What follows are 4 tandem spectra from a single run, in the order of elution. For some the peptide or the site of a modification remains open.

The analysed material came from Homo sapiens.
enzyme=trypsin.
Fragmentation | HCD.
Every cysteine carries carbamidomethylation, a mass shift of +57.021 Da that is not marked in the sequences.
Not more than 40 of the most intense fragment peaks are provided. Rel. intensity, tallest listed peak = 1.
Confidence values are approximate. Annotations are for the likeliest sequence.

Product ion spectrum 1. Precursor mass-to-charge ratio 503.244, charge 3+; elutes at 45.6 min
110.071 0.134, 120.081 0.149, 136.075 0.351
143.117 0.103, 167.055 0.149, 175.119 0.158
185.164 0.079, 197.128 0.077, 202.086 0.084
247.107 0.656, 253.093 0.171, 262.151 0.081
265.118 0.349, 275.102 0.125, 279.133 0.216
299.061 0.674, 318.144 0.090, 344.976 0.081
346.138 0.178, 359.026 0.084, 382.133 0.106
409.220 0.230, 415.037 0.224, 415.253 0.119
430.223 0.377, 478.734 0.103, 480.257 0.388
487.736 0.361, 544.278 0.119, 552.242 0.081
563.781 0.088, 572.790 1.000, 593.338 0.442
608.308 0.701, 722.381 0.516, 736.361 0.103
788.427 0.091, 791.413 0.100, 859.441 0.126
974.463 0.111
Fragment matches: 175.119 [y1], 262.151 [y2], 409.220 [y3], 480.257 [y4], 593.338 [y5], 722.381 [y6], 859.441 [y7], 430.223 [y7++], 974.463 [y8], 487.736 [y8++], 544.278 [y9++], 572.790 [y10++], 608.308 [y11++], 478.734 [y8-H2O++], 563.781 [y10-H2O++], 275.102 [b2-H2O], 346.138 [b3-H2O], 265.118 [a2], 253.093 [int. DH], 382.133 [int. DHE], 110.071 [imm H], 120.081 [imm F], 136.075 [imm Y]
Best candidate: Q(+0.98)YAGLDHELAFSR
Probability correct: 99%

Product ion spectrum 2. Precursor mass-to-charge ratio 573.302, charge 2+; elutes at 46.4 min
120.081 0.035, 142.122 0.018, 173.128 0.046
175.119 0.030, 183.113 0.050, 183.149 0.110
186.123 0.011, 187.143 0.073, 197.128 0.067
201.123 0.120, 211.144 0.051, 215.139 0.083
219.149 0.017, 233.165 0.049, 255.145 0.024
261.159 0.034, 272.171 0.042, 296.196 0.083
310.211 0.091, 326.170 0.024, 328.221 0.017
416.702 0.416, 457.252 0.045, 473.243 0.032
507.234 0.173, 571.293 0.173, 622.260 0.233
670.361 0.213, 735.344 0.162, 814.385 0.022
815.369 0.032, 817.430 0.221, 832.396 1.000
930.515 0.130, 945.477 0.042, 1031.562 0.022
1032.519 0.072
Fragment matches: 175.119 [y1], 507.234 [y4], 622.260 [y5], 735.344 [y6], 832.396 [y7], 416.702 [y7++], 945.477 [y8], 473.243 [y8++], 1032.519 [y9], 201.123 [b2], 814.385 [y7-H2O], 815.369 [y7-NH3], 183.113 [b2-H2O], 296.196 [b3-H2O], 173.128 [a2], 183.149 [int. IP-CO], 211.144 [int. IP], 326.170 [int. PLD]
Best candidate: ISIPLDSNMR
Probability correct: 99%

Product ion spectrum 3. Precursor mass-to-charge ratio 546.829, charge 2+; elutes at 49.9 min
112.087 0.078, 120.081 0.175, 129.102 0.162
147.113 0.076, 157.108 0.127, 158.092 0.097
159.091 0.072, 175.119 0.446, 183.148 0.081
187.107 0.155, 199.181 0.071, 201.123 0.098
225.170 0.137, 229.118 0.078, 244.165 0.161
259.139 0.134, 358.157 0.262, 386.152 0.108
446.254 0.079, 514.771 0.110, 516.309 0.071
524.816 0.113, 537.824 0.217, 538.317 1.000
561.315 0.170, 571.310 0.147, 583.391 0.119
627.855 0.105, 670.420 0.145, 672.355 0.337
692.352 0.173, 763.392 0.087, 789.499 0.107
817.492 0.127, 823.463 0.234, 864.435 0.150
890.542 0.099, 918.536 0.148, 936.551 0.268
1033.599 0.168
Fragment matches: 175.119 [y1], 823.463 [y7], 936.551 [y8], 583.391 [b5], 670.420 [b6], 817.492 [b7], 918.536 [b8], 157.108 [y1-H2O], 158.092 [y1-NH3], 259.139 [y2-NH3], 789.499 [a7], 890.542 [a8], 537.824 [parent-H2O++], 538.317 [parent-NH3++], 201.123 [int. IS], 112.087 [imm R-NH3], 120.081 [imm F]
Best candidate: RISLLSFTR
Probability correct: 99%

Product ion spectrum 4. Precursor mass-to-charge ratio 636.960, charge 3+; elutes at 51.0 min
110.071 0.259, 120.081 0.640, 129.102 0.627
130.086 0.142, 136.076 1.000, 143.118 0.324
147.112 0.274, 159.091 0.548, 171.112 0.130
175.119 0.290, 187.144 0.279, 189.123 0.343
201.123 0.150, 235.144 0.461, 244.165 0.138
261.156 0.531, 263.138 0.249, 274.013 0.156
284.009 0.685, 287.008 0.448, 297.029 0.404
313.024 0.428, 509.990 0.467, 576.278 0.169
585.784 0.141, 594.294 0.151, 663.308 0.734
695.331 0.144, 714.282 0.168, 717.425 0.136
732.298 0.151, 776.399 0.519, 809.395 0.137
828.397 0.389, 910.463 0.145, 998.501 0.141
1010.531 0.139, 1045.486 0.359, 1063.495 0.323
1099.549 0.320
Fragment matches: 147.112 [y1], 261.156 [y2], 576.278 [y4], 663.308 [y5], 776.399 [y6], 1063.495 [y9], 732.298 [b6], 129.102 [y1-H2O], 130.086 [y1-NH3], 1045.486 [y9-H2O], 714.282 [b6-H2O], 159.091 [imm W]
Best candidate: WNTDNTLGTEISWENK via the M+1 peak
Probability correct: 80%